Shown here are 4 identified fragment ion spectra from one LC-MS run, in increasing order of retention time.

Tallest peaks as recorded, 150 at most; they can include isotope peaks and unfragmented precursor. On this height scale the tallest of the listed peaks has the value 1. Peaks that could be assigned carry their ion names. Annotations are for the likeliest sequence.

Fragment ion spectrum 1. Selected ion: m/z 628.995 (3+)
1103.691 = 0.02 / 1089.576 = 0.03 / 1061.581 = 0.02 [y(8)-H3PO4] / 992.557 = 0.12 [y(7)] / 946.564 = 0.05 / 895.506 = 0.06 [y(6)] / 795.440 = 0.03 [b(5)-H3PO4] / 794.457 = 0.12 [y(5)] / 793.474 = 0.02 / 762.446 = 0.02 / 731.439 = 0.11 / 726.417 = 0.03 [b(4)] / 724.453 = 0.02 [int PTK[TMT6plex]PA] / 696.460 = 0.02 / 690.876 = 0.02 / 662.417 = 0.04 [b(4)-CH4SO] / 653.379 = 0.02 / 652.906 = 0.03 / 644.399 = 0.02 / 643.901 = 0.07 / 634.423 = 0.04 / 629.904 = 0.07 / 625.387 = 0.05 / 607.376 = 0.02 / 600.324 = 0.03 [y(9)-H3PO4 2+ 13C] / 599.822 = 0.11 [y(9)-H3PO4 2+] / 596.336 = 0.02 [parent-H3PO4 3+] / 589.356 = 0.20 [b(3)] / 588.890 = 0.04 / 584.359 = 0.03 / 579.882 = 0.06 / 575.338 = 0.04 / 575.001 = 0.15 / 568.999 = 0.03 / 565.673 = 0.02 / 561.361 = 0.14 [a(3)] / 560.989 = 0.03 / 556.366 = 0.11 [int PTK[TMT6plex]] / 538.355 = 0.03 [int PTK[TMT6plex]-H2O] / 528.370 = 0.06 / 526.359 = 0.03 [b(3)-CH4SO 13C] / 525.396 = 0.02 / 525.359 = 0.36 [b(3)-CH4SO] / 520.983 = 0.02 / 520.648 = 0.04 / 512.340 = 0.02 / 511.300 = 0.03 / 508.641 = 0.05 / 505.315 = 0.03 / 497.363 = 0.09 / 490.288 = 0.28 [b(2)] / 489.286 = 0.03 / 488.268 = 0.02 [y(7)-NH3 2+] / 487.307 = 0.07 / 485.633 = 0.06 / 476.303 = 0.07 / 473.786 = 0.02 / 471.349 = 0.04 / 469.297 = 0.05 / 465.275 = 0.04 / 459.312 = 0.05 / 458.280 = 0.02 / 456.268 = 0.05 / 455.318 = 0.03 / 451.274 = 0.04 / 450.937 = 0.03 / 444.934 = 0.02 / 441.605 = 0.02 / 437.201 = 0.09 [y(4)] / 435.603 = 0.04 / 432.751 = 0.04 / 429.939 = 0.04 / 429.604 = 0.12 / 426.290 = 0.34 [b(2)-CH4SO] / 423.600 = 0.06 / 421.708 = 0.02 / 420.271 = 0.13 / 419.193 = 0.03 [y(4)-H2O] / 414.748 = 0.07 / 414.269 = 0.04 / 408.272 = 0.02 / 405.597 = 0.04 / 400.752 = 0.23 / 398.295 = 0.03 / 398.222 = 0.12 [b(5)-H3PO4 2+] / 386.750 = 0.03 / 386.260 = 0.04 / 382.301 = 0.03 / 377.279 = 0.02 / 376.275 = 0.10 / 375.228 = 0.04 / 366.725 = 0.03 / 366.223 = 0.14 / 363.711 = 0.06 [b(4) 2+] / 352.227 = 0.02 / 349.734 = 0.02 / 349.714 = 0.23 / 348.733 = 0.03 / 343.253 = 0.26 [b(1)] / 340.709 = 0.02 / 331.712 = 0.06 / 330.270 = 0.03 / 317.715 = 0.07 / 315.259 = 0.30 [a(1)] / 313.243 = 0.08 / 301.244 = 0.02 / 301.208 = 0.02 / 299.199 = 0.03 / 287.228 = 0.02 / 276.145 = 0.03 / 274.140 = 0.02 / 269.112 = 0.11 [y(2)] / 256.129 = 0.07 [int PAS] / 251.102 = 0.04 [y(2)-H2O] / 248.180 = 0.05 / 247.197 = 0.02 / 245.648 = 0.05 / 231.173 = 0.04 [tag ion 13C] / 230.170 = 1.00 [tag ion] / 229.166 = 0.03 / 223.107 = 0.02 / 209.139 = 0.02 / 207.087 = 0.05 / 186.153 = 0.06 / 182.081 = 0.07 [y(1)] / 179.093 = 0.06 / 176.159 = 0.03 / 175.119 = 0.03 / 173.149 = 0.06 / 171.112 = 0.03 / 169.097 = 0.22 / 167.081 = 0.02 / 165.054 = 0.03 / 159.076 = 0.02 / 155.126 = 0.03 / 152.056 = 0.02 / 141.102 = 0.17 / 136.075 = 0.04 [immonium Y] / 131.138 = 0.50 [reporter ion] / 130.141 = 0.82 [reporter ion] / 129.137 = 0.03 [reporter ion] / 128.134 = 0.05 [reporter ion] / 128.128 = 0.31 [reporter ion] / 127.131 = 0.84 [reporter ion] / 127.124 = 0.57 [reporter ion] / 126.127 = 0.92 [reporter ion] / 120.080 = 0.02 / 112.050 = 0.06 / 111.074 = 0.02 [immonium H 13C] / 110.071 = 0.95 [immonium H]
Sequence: [TMT6plex]-IM[Oxidation]VHS[Phospho]PTK[TMT6plex]PASY
Match confidence: 99%
Molecular formula: C76[13C]8H136N17[15N]2O25PS
Explained intensity: 65%

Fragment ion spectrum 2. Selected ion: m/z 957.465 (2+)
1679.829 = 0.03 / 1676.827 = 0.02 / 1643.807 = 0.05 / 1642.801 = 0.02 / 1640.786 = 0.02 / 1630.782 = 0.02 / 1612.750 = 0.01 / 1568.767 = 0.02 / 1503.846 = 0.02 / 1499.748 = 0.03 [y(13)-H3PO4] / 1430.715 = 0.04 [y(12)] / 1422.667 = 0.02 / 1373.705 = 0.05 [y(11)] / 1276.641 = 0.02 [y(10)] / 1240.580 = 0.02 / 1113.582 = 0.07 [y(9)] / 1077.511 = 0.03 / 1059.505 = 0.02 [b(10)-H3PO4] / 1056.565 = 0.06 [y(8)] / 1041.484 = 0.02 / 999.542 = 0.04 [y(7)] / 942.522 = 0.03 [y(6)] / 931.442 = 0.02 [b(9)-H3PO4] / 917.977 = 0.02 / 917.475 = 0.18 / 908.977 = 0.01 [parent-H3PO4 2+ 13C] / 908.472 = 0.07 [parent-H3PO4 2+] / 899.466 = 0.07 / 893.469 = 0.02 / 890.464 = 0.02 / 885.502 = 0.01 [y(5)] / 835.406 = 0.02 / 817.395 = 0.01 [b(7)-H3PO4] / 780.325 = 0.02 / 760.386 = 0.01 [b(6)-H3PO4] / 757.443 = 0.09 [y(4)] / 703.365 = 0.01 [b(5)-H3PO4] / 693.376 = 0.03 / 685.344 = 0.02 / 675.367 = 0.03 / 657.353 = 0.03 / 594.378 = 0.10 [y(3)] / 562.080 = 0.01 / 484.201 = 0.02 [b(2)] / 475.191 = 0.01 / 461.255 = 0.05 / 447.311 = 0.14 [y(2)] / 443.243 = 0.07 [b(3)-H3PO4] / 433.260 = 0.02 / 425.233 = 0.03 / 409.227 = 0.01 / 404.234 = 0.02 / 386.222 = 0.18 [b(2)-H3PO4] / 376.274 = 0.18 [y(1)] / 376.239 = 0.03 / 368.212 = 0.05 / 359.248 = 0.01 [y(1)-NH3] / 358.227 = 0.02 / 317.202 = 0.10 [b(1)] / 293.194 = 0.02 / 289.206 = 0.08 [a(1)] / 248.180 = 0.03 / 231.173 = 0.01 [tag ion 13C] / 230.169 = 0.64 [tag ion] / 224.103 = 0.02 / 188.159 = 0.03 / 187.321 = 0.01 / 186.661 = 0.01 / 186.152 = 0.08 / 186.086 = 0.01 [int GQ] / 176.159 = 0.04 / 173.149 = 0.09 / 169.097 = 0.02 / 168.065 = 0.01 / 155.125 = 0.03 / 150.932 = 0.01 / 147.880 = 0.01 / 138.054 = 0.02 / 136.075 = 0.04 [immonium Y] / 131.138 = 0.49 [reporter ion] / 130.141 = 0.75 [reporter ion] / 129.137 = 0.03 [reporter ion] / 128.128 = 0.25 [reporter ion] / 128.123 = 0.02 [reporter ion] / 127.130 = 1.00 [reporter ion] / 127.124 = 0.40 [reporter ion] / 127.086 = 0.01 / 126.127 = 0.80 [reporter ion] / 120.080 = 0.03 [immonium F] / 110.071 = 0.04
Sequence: [TMT6plex]-SS[Phospho]GPYGGGGQYFAK[TMT6plex]
Match confidence: 98%
Molecular formula: C78[13C]8H127N18[15N]2O27P
Explained intensity: 80%

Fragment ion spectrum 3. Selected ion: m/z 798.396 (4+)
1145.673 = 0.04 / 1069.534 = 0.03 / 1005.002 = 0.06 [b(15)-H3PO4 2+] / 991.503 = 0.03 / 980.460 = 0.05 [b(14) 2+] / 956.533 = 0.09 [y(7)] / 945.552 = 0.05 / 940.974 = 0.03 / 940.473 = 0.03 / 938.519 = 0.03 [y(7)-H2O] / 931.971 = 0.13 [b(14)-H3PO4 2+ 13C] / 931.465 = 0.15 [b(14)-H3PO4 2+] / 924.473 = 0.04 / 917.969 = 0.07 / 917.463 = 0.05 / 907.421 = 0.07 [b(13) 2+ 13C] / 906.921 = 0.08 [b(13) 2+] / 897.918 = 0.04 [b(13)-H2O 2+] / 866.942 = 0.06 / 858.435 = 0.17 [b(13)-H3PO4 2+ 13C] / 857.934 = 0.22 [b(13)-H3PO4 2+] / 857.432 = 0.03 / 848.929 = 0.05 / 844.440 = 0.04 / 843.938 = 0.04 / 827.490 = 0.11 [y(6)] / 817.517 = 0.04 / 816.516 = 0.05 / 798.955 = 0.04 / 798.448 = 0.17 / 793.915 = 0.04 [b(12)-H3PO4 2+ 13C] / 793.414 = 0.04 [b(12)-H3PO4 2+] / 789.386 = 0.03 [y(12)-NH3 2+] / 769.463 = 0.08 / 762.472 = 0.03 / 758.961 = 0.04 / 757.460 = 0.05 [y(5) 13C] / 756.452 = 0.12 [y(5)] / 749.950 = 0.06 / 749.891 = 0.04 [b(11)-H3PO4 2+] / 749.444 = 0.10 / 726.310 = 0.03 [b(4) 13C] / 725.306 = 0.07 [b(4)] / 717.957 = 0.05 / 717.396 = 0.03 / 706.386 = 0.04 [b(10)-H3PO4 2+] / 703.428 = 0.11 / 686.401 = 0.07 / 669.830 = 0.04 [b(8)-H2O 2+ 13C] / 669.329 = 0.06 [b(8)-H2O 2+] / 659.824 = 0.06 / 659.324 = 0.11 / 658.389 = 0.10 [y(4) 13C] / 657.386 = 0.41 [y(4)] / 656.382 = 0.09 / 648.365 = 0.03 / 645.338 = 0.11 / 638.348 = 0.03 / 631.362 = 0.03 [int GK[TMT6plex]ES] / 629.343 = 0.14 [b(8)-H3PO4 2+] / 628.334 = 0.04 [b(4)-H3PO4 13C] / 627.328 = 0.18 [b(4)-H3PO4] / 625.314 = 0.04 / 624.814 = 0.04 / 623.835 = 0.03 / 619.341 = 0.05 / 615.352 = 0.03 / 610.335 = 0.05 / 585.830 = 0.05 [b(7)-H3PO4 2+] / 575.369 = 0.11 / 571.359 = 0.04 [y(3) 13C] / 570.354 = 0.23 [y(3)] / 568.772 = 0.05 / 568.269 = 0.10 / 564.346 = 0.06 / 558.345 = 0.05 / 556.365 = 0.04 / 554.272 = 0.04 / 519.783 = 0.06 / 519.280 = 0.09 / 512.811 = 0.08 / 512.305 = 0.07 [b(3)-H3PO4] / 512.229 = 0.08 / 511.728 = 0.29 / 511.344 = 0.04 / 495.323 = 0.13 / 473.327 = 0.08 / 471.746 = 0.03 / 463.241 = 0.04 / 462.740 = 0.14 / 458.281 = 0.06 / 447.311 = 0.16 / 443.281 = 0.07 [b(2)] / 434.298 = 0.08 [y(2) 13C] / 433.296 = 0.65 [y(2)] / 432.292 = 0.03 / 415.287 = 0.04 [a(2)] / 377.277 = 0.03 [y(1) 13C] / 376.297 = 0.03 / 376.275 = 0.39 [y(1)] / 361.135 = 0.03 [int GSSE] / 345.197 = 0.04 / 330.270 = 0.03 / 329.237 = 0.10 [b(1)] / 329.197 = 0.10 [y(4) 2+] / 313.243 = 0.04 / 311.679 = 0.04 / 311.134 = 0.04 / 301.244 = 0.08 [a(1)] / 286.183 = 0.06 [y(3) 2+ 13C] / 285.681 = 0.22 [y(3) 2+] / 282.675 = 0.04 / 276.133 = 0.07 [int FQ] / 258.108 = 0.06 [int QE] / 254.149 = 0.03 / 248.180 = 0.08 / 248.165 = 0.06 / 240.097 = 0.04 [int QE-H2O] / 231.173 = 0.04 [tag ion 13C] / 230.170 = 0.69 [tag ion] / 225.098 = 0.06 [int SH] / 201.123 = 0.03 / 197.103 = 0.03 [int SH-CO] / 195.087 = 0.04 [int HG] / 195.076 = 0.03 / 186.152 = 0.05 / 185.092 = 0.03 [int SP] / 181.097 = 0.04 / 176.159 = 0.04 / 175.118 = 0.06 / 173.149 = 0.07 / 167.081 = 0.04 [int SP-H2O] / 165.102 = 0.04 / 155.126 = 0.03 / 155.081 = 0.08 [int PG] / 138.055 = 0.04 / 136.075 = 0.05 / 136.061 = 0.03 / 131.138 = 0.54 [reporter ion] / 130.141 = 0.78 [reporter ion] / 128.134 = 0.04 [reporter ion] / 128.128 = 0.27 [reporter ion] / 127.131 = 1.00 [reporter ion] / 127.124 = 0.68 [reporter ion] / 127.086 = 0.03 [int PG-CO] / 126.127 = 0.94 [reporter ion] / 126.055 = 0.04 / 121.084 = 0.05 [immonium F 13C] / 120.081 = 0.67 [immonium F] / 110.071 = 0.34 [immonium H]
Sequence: [TMT6plex]-VNS[Phospho]N[Deamidated]GK[TMT6plex]ESPGSSEFFQEAVSHGK[TMT6plex]
Match confidence: 90%
Molecular formula: C127[13C]12H216N32[15N]3O48P
Explained intensity: 70%

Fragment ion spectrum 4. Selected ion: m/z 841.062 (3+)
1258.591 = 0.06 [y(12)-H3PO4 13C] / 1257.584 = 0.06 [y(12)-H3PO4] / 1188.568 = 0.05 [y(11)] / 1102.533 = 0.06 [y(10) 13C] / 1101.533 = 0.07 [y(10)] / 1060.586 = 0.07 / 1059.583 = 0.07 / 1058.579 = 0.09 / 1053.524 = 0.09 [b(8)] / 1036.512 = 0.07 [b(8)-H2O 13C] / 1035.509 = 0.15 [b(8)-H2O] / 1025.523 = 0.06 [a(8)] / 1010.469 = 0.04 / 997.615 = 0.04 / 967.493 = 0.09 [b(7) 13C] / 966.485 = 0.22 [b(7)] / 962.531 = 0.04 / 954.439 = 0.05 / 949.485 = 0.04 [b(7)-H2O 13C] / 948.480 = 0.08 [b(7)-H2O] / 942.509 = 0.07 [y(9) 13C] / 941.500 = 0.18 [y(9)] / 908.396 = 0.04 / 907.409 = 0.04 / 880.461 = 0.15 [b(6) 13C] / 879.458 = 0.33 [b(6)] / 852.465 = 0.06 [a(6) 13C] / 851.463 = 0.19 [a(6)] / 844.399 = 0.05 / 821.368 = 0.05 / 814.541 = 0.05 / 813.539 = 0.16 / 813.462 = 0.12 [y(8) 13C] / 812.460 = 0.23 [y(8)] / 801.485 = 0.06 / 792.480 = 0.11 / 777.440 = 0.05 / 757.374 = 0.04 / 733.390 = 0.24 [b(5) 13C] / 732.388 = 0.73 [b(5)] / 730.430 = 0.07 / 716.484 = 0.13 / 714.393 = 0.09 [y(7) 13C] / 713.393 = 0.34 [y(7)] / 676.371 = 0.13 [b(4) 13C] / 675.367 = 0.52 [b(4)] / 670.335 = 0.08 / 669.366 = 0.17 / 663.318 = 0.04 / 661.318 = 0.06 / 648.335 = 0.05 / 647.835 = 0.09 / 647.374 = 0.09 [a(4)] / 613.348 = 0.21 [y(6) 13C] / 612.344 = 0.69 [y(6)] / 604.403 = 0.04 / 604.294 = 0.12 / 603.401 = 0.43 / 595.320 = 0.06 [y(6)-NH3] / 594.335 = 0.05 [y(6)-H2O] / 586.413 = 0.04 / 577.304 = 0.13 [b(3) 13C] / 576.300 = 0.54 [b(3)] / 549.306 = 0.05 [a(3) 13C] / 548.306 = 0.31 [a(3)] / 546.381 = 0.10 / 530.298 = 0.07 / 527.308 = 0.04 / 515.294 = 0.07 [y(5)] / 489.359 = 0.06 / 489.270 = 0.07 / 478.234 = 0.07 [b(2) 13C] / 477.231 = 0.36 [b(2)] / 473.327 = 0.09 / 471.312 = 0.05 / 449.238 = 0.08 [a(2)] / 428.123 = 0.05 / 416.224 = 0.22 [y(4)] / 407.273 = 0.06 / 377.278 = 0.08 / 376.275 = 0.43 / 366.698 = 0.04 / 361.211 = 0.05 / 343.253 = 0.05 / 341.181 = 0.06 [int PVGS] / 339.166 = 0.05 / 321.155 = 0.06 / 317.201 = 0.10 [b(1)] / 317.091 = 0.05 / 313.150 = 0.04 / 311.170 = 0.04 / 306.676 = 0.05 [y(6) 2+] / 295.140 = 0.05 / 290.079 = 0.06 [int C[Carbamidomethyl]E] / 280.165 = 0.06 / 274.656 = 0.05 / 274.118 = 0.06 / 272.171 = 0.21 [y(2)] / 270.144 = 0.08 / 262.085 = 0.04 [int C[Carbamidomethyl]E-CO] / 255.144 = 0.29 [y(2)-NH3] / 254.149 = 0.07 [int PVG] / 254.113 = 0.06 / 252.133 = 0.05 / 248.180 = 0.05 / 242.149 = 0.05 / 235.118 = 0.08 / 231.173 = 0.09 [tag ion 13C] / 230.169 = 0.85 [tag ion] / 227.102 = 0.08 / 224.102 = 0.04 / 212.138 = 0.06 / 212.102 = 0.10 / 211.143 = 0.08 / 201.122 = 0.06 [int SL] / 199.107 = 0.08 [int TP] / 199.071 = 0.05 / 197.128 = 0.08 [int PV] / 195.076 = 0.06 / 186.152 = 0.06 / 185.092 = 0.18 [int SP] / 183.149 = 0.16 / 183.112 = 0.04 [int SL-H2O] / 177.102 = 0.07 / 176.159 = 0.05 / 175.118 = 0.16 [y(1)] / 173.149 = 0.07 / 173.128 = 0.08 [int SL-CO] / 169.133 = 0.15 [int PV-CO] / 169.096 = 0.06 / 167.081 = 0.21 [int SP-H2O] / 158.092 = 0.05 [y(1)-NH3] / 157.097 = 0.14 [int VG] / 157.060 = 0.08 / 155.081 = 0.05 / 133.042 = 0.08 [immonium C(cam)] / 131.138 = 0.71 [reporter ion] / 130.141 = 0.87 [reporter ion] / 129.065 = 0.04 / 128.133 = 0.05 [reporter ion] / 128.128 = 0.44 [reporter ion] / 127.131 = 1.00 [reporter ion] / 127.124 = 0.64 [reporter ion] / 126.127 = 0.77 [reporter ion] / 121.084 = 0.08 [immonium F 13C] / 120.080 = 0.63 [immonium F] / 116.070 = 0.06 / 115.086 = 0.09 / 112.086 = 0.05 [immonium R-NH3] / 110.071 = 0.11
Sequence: [TMT6plex]-SC[Carbamidomethyl]VVGFSSLS[Phospho]SC[Carbamidomethyl]EVTPVGSPR
Match confidence: 85%
Other candidates: [TMT6plex]-SC[Carbamidomethyl]VVGFSSLSS[Phospho]C[Carbamidomethyl]EVTPVGSPR, probability 10%
Molecular formula: C100[13C]4H171N27[15N]O38PS2
Explained intensity: 73%

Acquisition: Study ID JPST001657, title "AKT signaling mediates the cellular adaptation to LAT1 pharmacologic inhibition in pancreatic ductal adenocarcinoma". Sample origin: Homo sapiens. Proteins were cut into peptides with trypsin. Source instrument: Q Exactive.